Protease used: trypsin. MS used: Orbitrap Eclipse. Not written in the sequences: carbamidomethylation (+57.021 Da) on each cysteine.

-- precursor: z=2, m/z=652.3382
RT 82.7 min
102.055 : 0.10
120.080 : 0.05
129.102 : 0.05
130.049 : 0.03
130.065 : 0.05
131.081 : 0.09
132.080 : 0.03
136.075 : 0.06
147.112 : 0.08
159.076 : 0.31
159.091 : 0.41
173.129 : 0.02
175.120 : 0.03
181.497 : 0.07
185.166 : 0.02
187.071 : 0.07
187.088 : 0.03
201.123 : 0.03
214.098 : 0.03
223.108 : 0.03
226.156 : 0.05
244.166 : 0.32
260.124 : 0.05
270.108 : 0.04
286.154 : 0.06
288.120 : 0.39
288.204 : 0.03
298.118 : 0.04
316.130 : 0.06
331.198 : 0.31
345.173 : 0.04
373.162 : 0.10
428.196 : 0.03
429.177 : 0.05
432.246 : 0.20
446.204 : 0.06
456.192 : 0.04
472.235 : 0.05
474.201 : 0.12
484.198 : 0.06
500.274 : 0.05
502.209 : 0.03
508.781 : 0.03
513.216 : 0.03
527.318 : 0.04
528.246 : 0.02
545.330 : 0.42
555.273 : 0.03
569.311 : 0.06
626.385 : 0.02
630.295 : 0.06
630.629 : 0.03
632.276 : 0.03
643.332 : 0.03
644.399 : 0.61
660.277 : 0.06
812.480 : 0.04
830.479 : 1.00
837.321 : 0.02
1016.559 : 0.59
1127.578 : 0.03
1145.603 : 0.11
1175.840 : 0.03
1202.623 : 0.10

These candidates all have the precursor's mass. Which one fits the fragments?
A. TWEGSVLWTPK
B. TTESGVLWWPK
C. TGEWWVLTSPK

C, which is TGEWWVLTSPK. The counts of b and y ions that match are 7 for A, 3 for B and 15 for C.

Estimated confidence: very strong
Fragment ions:
Imm-E: 102.06
y1-H2O: 129.10
a2: 131.08
y1: 147.11
b2: 159.08
Imm-W: 159.09
internal GE: 187.07
y2-H2O: 226.16
y2: 244.17
a3: 260.12
b3-H2O: 270.11
internal WV: 286.15
b3: 288.12
internal EW-H2O: 298.12
internal EW: 316.13
y3: 331.20
y4: 432.25
a4: 446.20
b4-H2O: 456.19
internal WWV: 472.24
b4: 474.20
internal EWW-H2O: 484.20
y8-NH3 2+: 500.27
internal EWW: 502.21
y8 2+: 508.78
y5-H2O: 527.32
y5: 545.33
y6-H2O: 626.39
parent-H2O 2+: 643.33
y6: 644.40
b5: 660.28
y7: 830.48
y8: 1016.56
y9: 1145.60
y10: 1202.62